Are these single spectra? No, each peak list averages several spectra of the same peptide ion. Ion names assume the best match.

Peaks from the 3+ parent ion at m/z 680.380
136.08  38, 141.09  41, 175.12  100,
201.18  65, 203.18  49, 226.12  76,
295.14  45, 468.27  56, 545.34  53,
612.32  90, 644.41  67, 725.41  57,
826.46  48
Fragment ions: 175.12: y1 +R, 545.34: y5, 644.41: y6 +V, 468.27: b1 +(+304.21)-Y, 612.32: b3 +SG, 725.41: b4 +L, 826.46: b5 +T, 226.12: int PQ, 136.08: imm(Y)
Ranking: {"(+304.21)-YSGLTPQC(+57.02)AIVVATVR": "90%"}
Mods: an iTRAQ 8-plex tag on the N-terminus and carbamidomethylation on C8; Formula: C83[13C]7H151N24[15N]O26S; Theoretical neutral mass: 2038.1188 Da; Matched intensity: 74%; Protein: Formate--tetrahydrofolate ligase (THFS, Q9SPK5); Position in protein: 386-401; Species: Arabidopsis thaliana

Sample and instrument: Organism of origin: Arabidopsis thaliana. Which fragmentation method? HCD.